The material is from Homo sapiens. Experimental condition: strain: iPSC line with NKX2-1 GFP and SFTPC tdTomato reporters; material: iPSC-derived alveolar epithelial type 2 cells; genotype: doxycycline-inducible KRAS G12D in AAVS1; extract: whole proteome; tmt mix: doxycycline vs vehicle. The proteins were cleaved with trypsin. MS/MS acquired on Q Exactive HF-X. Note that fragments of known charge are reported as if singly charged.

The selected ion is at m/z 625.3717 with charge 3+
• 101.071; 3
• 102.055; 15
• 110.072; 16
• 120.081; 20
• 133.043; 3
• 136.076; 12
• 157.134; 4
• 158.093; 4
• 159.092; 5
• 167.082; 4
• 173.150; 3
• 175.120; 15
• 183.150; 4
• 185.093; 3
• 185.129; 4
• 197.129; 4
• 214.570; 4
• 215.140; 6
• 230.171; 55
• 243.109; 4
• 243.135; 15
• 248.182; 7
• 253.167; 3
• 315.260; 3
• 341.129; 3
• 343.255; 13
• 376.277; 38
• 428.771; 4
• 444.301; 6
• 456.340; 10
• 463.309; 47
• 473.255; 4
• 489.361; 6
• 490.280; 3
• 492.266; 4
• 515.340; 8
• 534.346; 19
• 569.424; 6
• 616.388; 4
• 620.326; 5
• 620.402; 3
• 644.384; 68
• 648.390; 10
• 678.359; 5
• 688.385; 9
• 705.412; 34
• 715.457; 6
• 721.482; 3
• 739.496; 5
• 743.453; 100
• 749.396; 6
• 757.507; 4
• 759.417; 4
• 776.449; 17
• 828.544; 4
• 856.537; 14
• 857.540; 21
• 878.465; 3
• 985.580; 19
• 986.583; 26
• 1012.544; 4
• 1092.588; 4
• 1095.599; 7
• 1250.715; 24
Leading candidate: [TMT6plex]-LLLTSAPSLATSPAFR (90%)
Modifications: a TMT 6/10/11-plex tag on the N-terminus | Elemental formula: C83[13C]4H145N20[15N]O24 | Precursor error: +3.0 ppm | Matched intensity: 20% | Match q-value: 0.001 | Protein: Alpha-N-acetylglucosaminidase (NAGLU, P54802) | Location: 542-557 | Taxon: Homo sapiens | Neutral mass: 1873.093 Da
Peak identities: 120.081 imm. F, 158.093 y1-NH3, 175.120 y1, 230.171 intact tag, 315.260 a1, 343.255 b1, 456.340 b2, 473.255 y4-NH3, 490.280 y4, 569.424 b3, 678.359 y6, 739.496 b5-H2O, 749.396 y7, 757.507 b5, 828.544 b6